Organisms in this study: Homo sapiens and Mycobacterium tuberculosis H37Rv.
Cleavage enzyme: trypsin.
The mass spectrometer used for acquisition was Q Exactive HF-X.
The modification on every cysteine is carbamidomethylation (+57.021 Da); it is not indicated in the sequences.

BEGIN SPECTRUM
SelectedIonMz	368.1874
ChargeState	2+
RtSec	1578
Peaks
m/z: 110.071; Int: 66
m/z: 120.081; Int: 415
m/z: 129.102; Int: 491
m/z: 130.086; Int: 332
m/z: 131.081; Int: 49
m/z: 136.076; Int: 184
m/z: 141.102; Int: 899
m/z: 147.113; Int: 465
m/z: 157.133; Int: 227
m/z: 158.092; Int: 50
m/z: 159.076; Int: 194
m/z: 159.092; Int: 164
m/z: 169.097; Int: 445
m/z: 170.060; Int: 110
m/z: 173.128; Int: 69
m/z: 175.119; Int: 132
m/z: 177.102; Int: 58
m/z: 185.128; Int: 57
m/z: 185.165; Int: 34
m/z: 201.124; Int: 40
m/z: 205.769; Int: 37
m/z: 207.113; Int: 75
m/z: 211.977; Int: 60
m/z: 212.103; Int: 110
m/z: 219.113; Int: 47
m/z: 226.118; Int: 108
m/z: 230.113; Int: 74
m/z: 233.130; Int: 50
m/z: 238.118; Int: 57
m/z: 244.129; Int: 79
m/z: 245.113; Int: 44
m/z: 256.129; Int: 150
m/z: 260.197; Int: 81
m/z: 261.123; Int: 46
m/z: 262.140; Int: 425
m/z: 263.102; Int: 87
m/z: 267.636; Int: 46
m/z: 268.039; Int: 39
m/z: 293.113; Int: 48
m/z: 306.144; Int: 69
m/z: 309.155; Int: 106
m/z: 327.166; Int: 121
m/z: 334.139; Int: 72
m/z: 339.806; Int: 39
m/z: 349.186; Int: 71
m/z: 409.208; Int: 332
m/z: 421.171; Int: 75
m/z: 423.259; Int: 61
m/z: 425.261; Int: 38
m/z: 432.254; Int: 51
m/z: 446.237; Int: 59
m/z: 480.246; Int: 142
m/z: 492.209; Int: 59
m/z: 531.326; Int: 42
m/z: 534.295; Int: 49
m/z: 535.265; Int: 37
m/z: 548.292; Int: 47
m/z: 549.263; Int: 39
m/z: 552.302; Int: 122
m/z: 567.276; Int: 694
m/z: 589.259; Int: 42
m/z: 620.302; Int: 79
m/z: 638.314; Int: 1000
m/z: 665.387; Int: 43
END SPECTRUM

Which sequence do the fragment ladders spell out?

With a charge of 2+, the precursor at m/z 368.1874 amounts to 734.360 Da as a neutral molecule.

y series (read from the C-terminus; start 19.018, water plus a proton):
y1 147.113: +128.095 = K
y2 262.140: +115.027 = D
y3 409.208: +147.068 = F
y4 480.246: +71.038 = A
y5 567.276: +87.030 = S
y6 638.314: +71.038 = A
MH+ minus the last y ion: 97.05 = P

Beginning at a proton (1.007), read the b ions from the N-terminus:
b2 169.097: +168.090 = a gap (could be A + P, in either order)
b3 256.129: +87.032 = S
b4 327.166: +71.037 = A
b6 589.259: +262.093 = a gap (could be D + F, or M + M, in either order)
MH+ - H2O - last b ion: 128.10 = K

PASAFDK matches; calculated mass 734.360 Da.

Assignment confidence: very high, 99%
Peak labels:
120.081,immonium F
129.102,y(1)-18
130.086,y(1)-17
131.081,internal-AS-28
141.102,a(2)
147.113,y(1)
159.076,internal-AS
169.097,b(2)
212.103,internal-ASA-18
219.113,internal-AF
230.113,internal-ASA
238.118,b(3)-18
244.129,y(2)-18
245.113,y(2)-17
256.129,b(3)
262.140,y(2)
263.102,internal-FD
306.144,internal-SAF
309.155,b(4)-18
327.166,b(4)
334.139,internal-AFD
409.208,y(3)
421.171,internal-SAFD
480.246,y(4)
549.263,y(5)-18
567.276,y(5)
589.259,b(6)
620.302,y(6)-18
638.314,y(6)